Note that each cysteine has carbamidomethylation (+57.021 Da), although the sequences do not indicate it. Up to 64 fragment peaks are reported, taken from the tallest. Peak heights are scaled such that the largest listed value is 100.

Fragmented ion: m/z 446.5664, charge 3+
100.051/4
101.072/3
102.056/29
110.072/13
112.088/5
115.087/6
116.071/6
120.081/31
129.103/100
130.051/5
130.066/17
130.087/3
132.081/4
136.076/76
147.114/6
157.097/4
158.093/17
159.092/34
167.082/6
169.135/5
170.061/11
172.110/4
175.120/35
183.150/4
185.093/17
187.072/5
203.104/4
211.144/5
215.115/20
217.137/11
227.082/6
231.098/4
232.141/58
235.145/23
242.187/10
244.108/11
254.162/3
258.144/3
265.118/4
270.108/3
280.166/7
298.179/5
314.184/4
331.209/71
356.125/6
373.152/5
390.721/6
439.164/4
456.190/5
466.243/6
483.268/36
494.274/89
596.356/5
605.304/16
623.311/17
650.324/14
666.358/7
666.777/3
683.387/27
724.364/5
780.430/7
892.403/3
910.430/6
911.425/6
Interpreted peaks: 175.120 is y1+ | 232.141 is y2+ | 331.209 is y3+ | 494.274 is y4+ | 623.311 is y5+ | 724.364 is y6+ | 910.430 is y8+ | 242.187 is b2+ | 158.093 is y1-NH3+ | 215.115 is y2-NH3+ | 314.184 is y3-NH3+ | 605.304 is y5-H2O+ | 129.103 is VG-CO internal | 157.097 is VG internal | 187.072 is GE internal | 203.104 is ET-CO internal | 231.098 is ET internal | 244.108 is WG internal | 373.152 is WGE internal | 102.056 is E immonium | 112.088 is R-NH3 immonium | 136.076 is Y immonium | 159.092 is W immonium
Call: LKWGETEYVGR
How sure: 99%
Modifications: none; Theoretical neutral mass: 1336.6776 Da; Intensity explained: 64%; Bonds covered: 8 of 10; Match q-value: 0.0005; Source protein: Probable small nuclear ribonucleoprotein F (B2O8.190, Q9P5Z8); Protein's organism: Neurospora crassa; Observed mass: 1336.677 Da; Order not shown by the fragments: L1-K2, G4-E5

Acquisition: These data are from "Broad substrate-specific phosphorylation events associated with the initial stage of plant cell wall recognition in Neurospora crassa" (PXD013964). Sample organism: Neurospora crassa. Recorded for this sample: strain: FGSC 2489; genotype: wild type; medium: Vogel's salts, pre-grown on 2% sucrose; treatment: cellobiose; dose: 0.5%; time: 2 minute. Digested with trypsin. The measurements were made on Q Exactive.